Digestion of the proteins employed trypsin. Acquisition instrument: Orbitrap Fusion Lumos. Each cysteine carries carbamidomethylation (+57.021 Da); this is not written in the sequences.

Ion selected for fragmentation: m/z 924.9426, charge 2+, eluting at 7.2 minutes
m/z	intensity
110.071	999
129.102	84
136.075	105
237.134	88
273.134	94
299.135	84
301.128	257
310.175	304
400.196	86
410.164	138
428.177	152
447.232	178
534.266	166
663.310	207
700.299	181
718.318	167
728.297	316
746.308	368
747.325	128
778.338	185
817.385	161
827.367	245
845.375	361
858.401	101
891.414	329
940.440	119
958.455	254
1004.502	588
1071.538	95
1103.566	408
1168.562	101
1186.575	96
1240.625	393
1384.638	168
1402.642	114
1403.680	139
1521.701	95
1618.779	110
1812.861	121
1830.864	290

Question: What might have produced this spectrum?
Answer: ETGGTYHVILDESHYK
Probability: 0.99
Could also be: none in contention

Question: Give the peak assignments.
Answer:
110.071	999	H immonium
129.102	84	y1-H2O
136.075	105	Y immonium
237.134	88	internal HV
273.134	94	internal YH-CO
299.135	84	?
301.128	257	internal YH
310.175	304	y2
400.196	86	internal YHV
410.164	138	?
428.177	152	b5-H2O
447.232	178	y3
534.266	166	y4
663.310	207	y5
700.299	181	?
718.318	167	?
728.297	316	b7-H2O
746.308	368	b7
747.325	128	?
778.338	185	y6
817.385	161	a8
827.367	245	b8-H2O
845.375	361	b8
858.401	101	?
891.414	329	y7
940.440	119	b9-H2O
958.455	254	b9
1004.502	588	y8
1071.538	95	b10
1103.566	408	y9
1168.562	101	b11-H2O
1186.575	96	b11
1240.625	393	y10
1384.638	168	b13-H2O
1402.642	114	b13
1403.680	139	y11
1521.701	95	b14-H2O
1618.779	110	y14
1812.861	121	?
1830.864	290	?

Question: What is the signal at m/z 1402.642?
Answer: It is b13 at m/z 1402.642: the first 13 residues (ETGGTYHVILDES), charge 1+.

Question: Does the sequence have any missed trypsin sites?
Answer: No missed sites.